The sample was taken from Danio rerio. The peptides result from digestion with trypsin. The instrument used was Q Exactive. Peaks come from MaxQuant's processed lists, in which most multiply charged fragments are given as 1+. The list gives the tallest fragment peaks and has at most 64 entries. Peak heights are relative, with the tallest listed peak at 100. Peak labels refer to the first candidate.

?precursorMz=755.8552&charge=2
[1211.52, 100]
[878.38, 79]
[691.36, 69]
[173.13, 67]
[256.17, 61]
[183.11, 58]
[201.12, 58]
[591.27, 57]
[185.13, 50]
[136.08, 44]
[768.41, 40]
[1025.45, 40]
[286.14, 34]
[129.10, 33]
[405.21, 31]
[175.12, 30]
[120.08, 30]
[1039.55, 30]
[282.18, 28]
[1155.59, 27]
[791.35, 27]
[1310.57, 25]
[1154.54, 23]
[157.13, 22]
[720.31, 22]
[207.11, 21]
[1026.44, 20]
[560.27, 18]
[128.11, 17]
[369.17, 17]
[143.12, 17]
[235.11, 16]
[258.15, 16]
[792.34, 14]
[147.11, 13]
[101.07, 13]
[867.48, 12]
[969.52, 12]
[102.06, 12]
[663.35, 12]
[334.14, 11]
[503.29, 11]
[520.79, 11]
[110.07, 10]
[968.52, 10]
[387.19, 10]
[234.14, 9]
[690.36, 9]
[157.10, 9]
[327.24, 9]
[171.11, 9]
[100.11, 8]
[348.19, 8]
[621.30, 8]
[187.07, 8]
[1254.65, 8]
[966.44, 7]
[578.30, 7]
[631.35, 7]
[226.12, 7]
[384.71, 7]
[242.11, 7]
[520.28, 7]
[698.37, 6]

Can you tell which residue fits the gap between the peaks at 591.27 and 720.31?
The difference is 129.04, which corresponds to glutamate (E), residue mass 129.04.

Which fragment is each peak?
102.06: immonium E, 120.08: immonium F, 129.10: y_1-H2O, 147.11: y_1, 157.10: VG internal, 173.13: a_2, 183.11: b_2-H2O, 187.07: GE internal, 201.12: b_2, 207.11: FS-CO internal, 234.14: y_2, 235.11: FS internal, 258.15: TVG internal, 282.18: b_3-H2O, 286.14: VGE internal, 334.14: GEF internal, 348.19: y_3, 387.19: TVGE internal, 405.21: y_4, 591.27: y_6, 720.31: y_7, 791.35: y_8, 878.38: y_9, 1025.45: y_10, 1211.52: y_12, 1310.57: y_13

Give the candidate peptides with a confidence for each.
VTVGEFSAEGEGNSK (confident)

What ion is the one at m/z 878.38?
The identity of the m/z 878.38 peak is y_9: the last 9 residues (SAEGEGNSK), charge 1+.

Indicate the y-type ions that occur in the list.
y1, y2, y3, y4, y6, y7, y8, y9, y10, y12 and y13.

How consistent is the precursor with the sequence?
Calculated m/z 755.8546 implies an error of +0.7 ppm.